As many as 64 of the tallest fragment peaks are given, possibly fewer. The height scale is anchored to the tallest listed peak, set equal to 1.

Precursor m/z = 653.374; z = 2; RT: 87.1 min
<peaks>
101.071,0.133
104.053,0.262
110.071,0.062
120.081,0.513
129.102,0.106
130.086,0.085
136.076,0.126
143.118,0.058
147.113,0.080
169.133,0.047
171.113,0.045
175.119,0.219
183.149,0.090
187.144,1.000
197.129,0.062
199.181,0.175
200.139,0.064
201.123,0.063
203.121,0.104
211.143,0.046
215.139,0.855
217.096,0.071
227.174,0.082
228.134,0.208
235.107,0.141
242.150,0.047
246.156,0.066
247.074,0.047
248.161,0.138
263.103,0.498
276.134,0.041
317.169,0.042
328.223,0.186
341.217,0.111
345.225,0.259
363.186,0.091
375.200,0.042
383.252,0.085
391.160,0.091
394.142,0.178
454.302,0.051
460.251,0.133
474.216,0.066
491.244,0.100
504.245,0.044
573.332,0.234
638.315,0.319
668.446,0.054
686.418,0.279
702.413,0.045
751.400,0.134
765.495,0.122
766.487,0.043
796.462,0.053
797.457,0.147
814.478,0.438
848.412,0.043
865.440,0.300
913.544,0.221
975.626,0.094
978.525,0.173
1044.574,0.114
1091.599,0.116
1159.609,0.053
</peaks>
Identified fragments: 147.113 y(1) | 248.161 y(2) | 363.186 y(3) | 491.244 y(4) | 638.315 y(5) | 751.400 y(6) | 865.440 y(7) | 978.525 y(8) | 1091.599 y(9) | 215.139 b(2) | 328.223 b(3) | 129.102 y(1)-H2O | 130.086 y(1)-NH3 | 474.216 y(4)-NH3 | 848.412 y(7)-NH3 | 197.129 b(2)-H2O | 187.144 a(2) | 199.181 int LL-CO | 200.139 int LN-CO | 227.174 int LL | 228.134 int LN | 276.134 int FQ | 341.217 int LLN | 375.200 int NIF | 391.160 int FQD | 454.302 int LLLN | 504.245 int IFQD | 101.071 Q immonium | 120.081 F immonium
Rank 1: TLLLNIFQDTK
Posterior probability: 0.99
Modifications: none
Chemical formula: C60H100N14O18
Theoretical neutral mass: 1304.7340 Da
Share of listed intensity explained: 54%
Protein match: ERO1-like protein beta (ERO1B, Q86YB8)

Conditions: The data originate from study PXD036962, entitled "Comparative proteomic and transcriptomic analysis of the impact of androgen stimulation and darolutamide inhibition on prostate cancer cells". The specimen is from Homo sapiens. Recorded for this sample: strain: VCaP; material: prostate cancer cell line. Proteolysis: trypsin. Spectra were recorded on Q Exactive Plus using HCD fragmentation.